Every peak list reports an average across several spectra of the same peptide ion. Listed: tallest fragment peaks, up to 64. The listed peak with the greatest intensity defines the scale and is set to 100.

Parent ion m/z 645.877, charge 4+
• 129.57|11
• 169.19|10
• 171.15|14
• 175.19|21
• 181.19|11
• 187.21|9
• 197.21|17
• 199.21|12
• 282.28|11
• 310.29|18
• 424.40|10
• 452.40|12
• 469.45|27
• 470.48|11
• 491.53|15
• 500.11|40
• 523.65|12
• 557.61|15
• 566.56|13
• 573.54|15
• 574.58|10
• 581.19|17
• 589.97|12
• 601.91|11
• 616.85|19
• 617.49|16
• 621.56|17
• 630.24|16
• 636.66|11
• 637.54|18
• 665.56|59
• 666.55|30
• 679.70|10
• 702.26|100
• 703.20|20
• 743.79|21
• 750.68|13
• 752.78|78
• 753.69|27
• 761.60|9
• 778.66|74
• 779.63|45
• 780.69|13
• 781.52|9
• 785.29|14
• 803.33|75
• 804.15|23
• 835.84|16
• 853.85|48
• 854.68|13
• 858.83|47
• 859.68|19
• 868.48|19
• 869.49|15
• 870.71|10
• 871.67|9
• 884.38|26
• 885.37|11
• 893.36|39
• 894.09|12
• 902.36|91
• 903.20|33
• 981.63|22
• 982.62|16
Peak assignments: 175.19 [y1], 573.54 [y4], 500.11 [y8^2], 702.26 [y12^2], 752.78 [y13^2], 803.33 [y14^2], 853.85 [y15^2], 902.36 [y16^2], 469.45 [b4], 566.56 [b5], 665.56 [b6], 778.66 [b7], 589.97 [b11^2], 981.63 [y8-17], 452.40 [b4-17], 761.60 [b7-17], 470.48 [b4+i], 666.55 [b6+i], 779.63 [b7+i], 982.62 [y8-17+i]
Matches:
* KLNLPVLPTTTIGSFPQTVELRR: 99%
Elemental formula: C117H198N32O33; Share of listed intensity explained: 53%

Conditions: The sample was obtained from Zea mays. Fragmentation used: HCD. Fragment tolerance: 0.5 m/z.